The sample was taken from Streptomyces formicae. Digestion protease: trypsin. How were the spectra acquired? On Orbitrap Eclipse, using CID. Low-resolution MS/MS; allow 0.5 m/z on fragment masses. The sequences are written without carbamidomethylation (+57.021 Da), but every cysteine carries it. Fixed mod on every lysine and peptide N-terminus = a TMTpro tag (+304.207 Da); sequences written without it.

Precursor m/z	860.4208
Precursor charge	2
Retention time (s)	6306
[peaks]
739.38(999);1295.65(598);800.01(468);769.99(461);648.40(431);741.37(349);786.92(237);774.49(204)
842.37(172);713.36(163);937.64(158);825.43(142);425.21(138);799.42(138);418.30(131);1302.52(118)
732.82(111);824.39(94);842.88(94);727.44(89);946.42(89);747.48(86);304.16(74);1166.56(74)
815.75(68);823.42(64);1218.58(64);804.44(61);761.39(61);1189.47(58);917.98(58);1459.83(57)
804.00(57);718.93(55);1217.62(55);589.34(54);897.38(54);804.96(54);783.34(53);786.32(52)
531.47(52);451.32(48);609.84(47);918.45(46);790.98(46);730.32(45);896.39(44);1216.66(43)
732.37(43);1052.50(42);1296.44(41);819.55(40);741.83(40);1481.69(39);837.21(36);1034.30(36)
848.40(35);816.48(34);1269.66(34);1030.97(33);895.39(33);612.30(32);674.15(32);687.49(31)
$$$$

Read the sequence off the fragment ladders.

Precursor neutral mass is 1718.827 Da (m/z 860.4208, charge state 2+).

y ladder from the C-terminus, baseline water + proton = 19.018:
y ion 425.21: +406.19 = an open gap
y ion 783.34: +358.13 = an open gap
y ion 946.42: +163.08 = Y
y ion 1189.47: +243.05 = a gap, perhaps D + Q, or E + N, or G + W, or R + S
y ion 1302.52: +113.05 = L/I
From the final y ion to the full peptide (MH+): 417.31 = L/I with the terminal +304.21

The b ions, taken from the N-terminus, build up from a proton (1.007):
b1 418.30: +417.29 = L/I with the terminal +304.21
b2 531.47: +113.17 = L/I
b4 774.49: +243.02 = a gap, perhaps D + Q, or E + N, or G + W, or R + S
b5 937.64: +163.15 = Y
b6 1052.50: +114.86 = D
b7 1166.56: +114.06 = N
b8 1295.65: +129.09 = E
b9 1481.69: +186.04 = W
From the last b ion to the whole peptide (MH+ - H2O): 220.13 = a gap, perhaps G + Y

What the steps support is LL{243.02}YDNEW{220.13}; they leave the rest open. Read L as L or I.

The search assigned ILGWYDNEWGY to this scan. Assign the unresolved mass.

The gap of 243.02 is GW, calculated 243.101.
The gap of 220.13 is GY, calculated 220.085.
Peptide mass: 1718.827 Da (calculated).

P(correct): 99%
Assignments:
418.30 b1
425.21 y3
531.47 b2
774.49 b4
783.34 y6
937.64 b5
946.42 y7
1052.50 b6
1166.56 b7
1189.47 y9
1295.65 b8
1302.52 y10
1481.69 b9